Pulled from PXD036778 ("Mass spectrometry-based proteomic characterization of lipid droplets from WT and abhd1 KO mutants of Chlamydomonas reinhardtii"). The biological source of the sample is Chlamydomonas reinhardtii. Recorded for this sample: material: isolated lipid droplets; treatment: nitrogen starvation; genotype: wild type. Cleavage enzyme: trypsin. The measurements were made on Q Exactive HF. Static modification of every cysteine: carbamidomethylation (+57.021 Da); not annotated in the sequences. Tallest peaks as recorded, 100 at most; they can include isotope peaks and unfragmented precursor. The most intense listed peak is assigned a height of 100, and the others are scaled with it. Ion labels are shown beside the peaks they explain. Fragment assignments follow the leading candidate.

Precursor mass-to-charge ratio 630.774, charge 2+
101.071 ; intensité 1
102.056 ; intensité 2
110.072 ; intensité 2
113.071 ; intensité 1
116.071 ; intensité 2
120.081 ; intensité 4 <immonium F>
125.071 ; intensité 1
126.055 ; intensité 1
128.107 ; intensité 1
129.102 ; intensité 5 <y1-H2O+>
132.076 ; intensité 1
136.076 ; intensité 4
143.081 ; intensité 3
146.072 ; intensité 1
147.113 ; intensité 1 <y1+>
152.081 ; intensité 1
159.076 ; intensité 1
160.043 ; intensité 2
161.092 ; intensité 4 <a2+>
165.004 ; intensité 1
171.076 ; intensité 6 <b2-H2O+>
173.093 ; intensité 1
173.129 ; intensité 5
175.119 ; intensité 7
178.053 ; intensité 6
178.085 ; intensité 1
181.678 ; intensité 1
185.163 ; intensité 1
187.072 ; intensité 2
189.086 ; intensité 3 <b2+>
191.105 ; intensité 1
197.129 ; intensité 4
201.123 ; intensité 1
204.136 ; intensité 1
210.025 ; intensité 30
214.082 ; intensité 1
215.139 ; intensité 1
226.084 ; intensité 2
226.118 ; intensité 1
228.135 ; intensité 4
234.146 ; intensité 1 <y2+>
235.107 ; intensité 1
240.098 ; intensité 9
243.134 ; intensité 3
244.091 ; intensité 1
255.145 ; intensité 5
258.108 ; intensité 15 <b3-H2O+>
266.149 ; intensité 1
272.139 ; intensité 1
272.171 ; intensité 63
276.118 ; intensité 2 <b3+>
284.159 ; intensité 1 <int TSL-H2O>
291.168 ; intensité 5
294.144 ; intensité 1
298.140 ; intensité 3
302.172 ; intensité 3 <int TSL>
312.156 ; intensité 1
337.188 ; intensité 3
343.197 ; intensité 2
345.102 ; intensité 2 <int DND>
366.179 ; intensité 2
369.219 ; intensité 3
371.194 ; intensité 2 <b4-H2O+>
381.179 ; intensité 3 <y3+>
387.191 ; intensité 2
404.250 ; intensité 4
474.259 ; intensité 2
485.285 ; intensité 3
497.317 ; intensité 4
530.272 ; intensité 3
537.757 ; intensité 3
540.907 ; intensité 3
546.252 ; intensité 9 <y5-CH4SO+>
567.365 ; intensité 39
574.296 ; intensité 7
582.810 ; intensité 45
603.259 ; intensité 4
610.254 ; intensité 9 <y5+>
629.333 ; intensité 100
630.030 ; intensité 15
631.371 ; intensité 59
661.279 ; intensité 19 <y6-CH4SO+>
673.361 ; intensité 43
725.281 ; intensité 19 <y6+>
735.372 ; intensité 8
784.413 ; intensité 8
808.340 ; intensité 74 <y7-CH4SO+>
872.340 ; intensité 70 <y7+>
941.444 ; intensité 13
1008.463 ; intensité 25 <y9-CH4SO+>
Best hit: STSLFDNDM(ox)SK, very high, 99%
Modifications: oxidation on M9
Backbone bonds with an ion: 8 of 10
Protein match: Uncharacterized protein (CHLRE_10g418450v5, A0A2K3D902)
Location: 69-79
Species: Chlamydomonas reinhardtii